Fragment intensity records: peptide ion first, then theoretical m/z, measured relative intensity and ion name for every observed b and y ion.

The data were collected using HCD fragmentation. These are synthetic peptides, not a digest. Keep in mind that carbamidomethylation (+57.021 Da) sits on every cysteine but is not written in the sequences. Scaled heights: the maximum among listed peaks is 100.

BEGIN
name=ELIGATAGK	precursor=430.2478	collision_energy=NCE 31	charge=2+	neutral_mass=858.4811
n	m/z (Th)	rel. int.	ion
1	147.113	5	y1+
2	204.134	19	y2+
3	243.134	15	b2+
4	275.171	17	y3+
5	309.184	5	y7++
6	376.219	19	y4+
7	447.256	12	y5+
8	504.278	100	y6+
9	617.362	39	y7+
10	730.446	2	y8+
END

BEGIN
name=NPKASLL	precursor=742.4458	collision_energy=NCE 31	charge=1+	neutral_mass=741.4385
n	m/z (Th)	rel. int.	ion
1	212.103	19	b2+
2	245.186	3	y2+
3	340.198	58	b3+
4	403.255	3	y4+
5	411.235	100	b4+
6	498.267	51	b5+
7	531.350	65	y5+
8	611.351	62	b6+
9	628.403	50	y6+
END

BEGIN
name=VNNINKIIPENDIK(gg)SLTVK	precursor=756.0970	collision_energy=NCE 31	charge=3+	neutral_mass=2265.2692
n	m/z (Th)	rel. int.	ion
1	147.113	27	y1+
2	214.119	31	b2+
3	246.181	10	y2+
4	328.162	23	b3+
5	347.229	6	y3+
6	395.245	6	y6++
7	441.246	11	b4+
8	460.313	9	y4+
9	509.301	5	y8++
10	547.345	18	y5+
11	555.289	10	b5+
12	679.370	100	y11++
13	682.862	5	b12++
14	683.383	17	b6+
15	735.912	14	y12++
16	789.483	41	y6+
17	796.468	63	b7+
18	902.567	18	y7+
19	909.552	68	b8+
20	913.523	16	y15++
21	1017.594	13	y8+
22	1027.086	10	y17++
23	1084.108	9	y18++
24	1131.637	22	y9+
25	1260.679	6	y10+
26	1357.732	36	y11+
27	1470.816	7	y12+
END

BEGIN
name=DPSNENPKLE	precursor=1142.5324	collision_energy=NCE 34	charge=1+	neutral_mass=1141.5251
n	m/z (Th)	rel. int.	ion
1	213.087	8	b2+
2	261.145	5	y2+
3	300.119	7	b3+
4	389.239	17	y3+
5	414.162	13	b4+
6	486.292	100	y4+
7	543.205	38	b5+
8	600.335	22	y5+
9	657.247	50	b6+
10	729.378	5	y6+
11	754.300	5	b7+
12	843.421	6	y7+
13	882.395	7	b8+
14	930.453	7	y8+
15	995.479	21	b9+
16	1027.505	65	y9+
END